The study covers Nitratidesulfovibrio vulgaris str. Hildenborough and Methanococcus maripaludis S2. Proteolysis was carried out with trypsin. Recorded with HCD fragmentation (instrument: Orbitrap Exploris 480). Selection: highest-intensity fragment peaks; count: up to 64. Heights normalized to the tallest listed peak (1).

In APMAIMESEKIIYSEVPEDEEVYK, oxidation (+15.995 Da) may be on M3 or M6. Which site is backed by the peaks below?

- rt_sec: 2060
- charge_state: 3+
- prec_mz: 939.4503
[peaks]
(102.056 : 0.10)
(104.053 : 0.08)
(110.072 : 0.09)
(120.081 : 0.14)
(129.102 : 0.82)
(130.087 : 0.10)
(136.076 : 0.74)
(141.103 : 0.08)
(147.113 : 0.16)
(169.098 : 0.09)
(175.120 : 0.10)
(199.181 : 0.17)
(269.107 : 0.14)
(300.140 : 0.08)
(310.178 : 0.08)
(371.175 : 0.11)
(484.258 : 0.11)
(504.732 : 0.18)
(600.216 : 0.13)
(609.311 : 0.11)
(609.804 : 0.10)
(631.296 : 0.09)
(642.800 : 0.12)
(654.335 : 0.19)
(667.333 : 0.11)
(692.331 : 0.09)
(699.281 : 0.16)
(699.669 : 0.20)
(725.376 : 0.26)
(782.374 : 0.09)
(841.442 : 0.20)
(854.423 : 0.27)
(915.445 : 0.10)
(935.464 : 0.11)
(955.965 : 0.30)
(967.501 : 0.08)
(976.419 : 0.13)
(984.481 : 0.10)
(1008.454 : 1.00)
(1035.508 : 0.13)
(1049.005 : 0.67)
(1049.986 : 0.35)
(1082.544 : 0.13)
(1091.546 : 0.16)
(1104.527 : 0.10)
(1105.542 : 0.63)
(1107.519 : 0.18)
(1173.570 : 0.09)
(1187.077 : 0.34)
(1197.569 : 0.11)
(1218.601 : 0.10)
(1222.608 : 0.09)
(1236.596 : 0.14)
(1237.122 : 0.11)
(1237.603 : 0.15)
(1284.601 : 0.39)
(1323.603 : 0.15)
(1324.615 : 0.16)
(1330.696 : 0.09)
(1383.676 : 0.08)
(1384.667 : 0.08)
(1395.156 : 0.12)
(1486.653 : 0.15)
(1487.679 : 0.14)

M6 is the site: APMAIM[Oxidation]ESEKIIYSEVPEDEEVYK. Checked against b3 at 300.140, b4 at 371.175 and b5 at 484.258: M6 fits, no fit for M3.

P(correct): 99%
Peak annotations: 102.056 immonium E | 104.053 immonium M | 129.102 y1-H2O | 130.087 y1-NH3 | 136.076 immonium Y | 141.103 a2 | 147.113 y1 | 169.098 b2 | 300.140 b3 | 310.178 y2 | 371.175 b4 | 484.258 b5 | 504.732 y8++ | 600.216 int(PEDEE) | 609.311 b11++ | 631.296 b6 | 667.333 y5 | 782.374 b14-NH3++ | 976.419 b9 | 1008.454 y8 | 1104.527 b10 | 1107.519 y9 | 1323.603 y11 | 1324.615 y22++ | 1330.696 b12 | 1486.653 y12
Likely also present: MHPDRSELGNRELLFDGEIYVSDDLEAGKMYR (4+), giving 175.120 y1 | 269.107 b2 | 725.376 y6 | 854.423 y7 | 967.501 y8 | 1197.569 y10 | 1284.601 y11